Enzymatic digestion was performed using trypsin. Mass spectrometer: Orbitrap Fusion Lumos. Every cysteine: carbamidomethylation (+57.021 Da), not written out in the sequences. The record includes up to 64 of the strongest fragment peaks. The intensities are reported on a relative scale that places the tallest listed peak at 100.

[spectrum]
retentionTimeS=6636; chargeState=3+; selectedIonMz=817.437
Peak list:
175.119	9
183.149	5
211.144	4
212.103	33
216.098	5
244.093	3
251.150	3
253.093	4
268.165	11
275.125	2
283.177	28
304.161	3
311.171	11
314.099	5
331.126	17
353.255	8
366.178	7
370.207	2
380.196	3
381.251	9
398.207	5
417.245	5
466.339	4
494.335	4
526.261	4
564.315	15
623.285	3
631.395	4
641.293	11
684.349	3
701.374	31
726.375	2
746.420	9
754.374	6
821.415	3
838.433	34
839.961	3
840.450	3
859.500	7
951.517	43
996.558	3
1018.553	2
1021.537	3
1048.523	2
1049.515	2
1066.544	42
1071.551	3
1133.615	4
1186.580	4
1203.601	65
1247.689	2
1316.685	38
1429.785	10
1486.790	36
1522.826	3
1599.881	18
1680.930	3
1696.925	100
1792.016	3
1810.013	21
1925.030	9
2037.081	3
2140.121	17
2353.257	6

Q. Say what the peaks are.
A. y14 1696.93 | y9 1203.60 | y7 951.52 | y8 1066.54 | y10 1316.69 | y12 1486.79 | y6 838.43 | b3 212.10 | y5 701.37 | a4 283.18 | y15 1810.01 | y13 1599.88 | y18 2140.12 | int. SQD 331.13 | y4 564.32 | b4 311.17 | b7 641.29 | int. PLG 268.17 | y16 1925.03 | y1 175.12 | int. LPLG 381.25 | int. LHD 366.18 | b8 754.37 | y21 2353.26 | int. SQ 216.10 | b5 398.21 | int. LP-CO 183.15 | y3 417.25 | int. PLGLL 494.34 | b6 526.26 | int. PLGLLH 631.40 | int. HD 253.09 | int. LP 211.14 | y9-NH3 1186.58 | y2 304.16 | y15-H2O 1792.02 | b11 1021.54 | y14-NH3++ 840.45 | int. LH 251.15 | int. QD 244.09 | y5-NH3 684.35 | b7-H2O 623.29 | b5-H2O 380.20 | y14-H2O++ 839.96 | y8-NH3 1049.52 | b13 1247.69 | a8 726.38 | a5 370.21 | y8-H2O 1048.52 | int. HH 275.13

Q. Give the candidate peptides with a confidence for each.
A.
* PGGVSQDLPLGLLHDIHHFIER, 99%

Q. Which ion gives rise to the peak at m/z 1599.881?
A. Peak at m/z 1599.881, assigned y13: the last 13 residues (LGLLHDIHHFIER), charge 1+.